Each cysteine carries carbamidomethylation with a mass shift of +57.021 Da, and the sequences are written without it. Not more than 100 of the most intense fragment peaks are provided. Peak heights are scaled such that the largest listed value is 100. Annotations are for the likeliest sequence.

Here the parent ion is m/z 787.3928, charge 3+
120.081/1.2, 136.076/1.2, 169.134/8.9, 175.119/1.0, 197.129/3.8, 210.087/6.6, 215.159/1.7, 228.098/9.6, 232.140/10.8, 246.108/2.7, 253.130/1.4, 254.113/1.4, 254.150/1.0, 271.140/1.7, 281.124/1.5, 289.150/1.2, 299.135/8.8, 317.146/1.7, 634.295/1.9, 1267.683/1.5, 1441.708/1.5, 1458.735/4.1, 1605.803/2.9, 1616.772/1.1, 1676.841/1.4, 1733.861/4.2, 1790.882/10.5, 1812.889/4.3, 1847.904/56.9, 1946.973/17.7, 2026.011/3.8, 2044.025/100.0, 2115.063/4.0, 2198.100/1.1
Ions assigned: y1+ +R (175.119), y2+ +G (232.140), y5+ +PW[Trp->Kynurenin]D (634.295), y12+ (1458.735), y13+ +F (1605.803), y14+ +A (1676.841), y15+ +G (1733.861), y16+ +G (1790.882), y17+ +G (1847.904), y18+ +V (1946.973), y19+ +P (2044.025), y20+ +A (2115.063), b3+ +GST (246.108), b4+ +A (317.146), y19-H2O+ (2026.011), y21-H2O+ (2198.100), b3-H2O+ (228.098), b4-H2O+ (299.135), a4+ (289.150), internal PV-CO (169.134), internal PV (197.129), internal PVG (254.150), internal VGGG (271.140), Imm-F (120.081)
Peptide: GSTAPVGGGAFPTIVEREPW[Trp->Kynurenin]DGR
Confidence: good, 85%
Mods: oxidation to kynurenine on W20
Mass error: +0.4 ppm
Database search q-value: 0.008
Source protein: Protein disulfide-isomerase A6 (PDIA6, Q15084)
Species: Homo sapiens
Stretches of unproven order: G1-T3, P12-E18, P19-D21

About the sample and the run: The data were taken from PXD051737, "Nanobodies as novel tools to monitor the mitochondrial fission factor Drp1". The sample was taken from Homo sapiens. Digestion protease: trypsin. The data come from Q Exactive HF. Fragment m/z values are singly charged equivalents where a charge could be assigned, and as recorded otherwise.